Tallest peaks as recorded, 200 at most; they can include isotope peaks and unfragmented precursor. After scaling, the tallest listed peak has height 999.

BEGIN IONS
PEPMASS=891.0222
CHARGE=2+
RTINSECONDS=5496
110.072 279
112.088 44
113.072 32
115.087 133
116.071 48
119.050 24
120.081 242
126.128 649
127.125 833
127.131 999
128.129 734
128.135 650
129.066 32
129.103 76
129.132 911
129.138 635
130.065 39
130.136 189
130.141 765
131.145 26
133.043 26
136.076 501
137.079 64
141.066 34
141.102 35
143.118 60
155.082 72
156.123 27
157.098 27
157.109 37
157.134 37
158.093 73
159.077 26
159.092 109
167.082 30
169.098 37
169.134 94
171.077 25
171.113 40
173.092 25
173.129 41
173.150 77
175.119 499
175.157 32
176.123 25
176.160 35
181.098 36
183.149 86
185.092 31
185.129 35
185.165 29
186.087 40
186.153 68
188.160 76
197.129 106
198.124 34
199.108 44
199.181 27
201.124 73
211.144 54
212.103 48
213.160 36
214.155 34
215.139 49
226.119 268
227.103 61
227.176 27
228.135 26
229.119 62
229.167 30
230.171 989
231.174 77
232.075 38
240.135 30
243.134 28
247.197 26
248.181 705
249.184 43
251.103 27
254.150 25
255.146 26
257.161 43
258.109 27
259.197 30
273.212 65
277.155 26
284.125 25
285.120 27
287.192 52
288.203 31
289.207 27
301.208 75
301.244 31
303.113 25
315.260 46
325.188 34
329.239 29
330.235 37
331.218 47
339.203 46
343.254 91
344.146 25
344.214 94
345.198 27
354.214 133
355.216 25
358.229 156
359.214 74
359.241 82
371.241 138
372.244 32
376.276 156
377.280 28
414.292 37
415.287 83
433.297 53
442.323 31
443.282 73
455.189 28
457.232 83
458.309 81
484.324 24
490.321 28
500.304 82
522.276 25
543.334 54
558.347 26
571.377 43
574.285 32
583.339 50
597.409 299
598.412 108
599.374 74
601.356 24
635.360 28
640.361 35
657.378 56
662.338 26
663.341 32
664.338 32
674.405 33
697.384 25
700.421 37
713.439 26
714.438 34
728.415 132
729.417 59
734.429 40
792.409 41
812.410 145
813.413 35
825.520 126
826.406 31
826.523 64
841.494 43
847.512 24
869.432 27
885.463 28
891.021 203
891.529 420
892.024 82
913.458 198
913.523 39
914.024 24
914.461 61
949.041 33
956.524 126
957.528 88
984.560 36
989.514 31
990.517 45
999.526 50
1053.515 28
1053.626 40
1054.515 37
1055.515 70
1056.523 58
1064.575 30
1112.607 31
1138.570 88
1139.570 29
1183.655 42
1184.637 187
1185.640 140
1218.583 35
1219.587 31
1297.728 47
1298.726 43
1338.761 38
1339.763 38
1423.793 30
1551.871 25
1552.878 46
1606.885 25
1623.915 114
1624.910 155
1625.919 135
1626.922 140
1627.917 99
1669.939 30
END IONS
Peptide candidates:
  (tmt)-GGVGVELDLDLIPVR, 99%
Modifications: a TMT 6/10/11-plex tag on the N-terminus; Elemental formula: C77[13C]4H138N19[15N]O24; Calculated monoisotopic mass: 1780.0297 Da; Precursor mass error: +0.1 ppm; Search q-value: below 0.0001; Observed mass: 1780.030 Da; Order not fixed by the main ion series: L9-D10, P13-V14
Annotated peaks: tag reporter 127.131; whole tag 230.171; tag reporter 129.132; tag reporter 127.125; tag reporter 130.141; tag reporter 128.129; tag reporter 128.135; tag reporter 126.128; tag reporter 129.138; y1 175.119; precursor 2+ M+1 891.529; y5 597.409; precursor 2+ 891.021; tag reporter 130.136; b10 1184.637; b10 M+1 1185.640; y3 371.241; y3-NH3 354.214; b6 728.415; y7 825.520; b8 956.524; y5 M+1 598.412; b2 344.214; b8 M+1 957.528; a3 415.287; int VELD 457.232; b4 500.304; precursor 2+ M+2 892.024; whole tag M+1 231.174; b5 599.374; y1-NH3 158.093; b3 443.282; y7 M+1 826.523; b6 M+1 729.417; b1 287.192; b11 1297.728; immonium R-NH3 112.088; b7 841.494; b11 M+1 1298.726; a5 571.377; y2-NH3 257.161; y9 1053.626; y12 1338.761; y12 M+1 1339.763; y1-H2O 157.109; a6 700.421; y3 M+1 372.244; a1 259.197; tag reporter 131.145; y1 M+1 176.123; y3-NH3 M+1 355.216; int DLD 344.146; y4 484.324

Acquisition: Material from Synechococcus elongatus PCC 7942 = FACHB-805 was analysed. Proteins were subjected to digestion with trypsin.